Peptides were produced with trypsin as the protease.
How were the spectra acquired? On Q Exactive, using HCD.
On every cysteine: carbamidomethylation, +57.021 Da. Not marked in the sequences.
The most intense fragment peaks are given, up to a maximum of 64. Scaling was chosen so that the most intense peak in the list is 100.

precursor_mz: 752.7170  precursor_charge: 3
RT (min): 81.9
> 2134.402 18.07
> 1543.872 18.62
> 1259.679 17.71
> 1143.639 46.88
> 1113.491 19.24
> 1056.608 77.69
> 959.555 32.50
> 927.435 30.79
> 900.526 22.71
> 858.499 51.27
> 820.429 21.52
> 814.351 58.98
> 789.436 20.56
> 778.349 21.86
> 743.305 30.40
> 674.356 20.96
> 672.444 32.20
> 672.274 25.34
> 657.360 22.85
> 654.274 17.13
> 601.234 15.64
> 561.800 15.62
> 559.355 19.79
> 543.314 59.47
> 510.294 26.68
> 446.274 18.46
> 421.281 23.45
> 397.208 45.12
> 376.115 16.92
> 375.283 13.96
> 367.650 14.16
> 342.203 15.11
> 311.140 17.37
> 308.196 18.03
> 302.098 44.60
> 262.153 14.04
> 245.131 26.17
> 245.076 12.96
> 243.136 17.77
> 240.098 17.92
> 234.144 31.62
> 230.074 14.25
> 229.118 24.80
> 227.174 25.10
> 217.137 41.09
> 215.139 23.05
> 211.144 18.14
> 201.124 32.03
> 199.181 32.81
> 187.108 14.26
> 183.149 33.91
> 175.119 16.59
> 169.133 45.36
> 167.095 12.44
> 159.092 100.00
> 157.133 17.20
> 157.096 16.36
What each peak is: 159.092 is Imm-W; 1056.608 is y(10); 814.351 is b(9); 858.499 is y(8); 1143.639 is y(11); 959.555 is y(9); 672.444 is y(6); 927.435 is b(10); 743.305 is b(8); 672.274 is b(7); 559.355 is y(5); 446.274 is y(4); 654.274 is b(7)-H2O; 175.119 is y(1); 601.234 is b(6); 262.153 is y(2)
Peptide: DGYGHAAAALWSPTGELIAISR
Certainty: 99%
Mods: none
Elemental formula: C101H154N28O31
Theoretical neutral mass: 2255.1335 Da
Precursor mass error: -1.9 ppm
Intensity explained: 38%
Bond coverage: 14 of 21
Residues the ladder does not order: D1-A6, G15-E16, A19-I20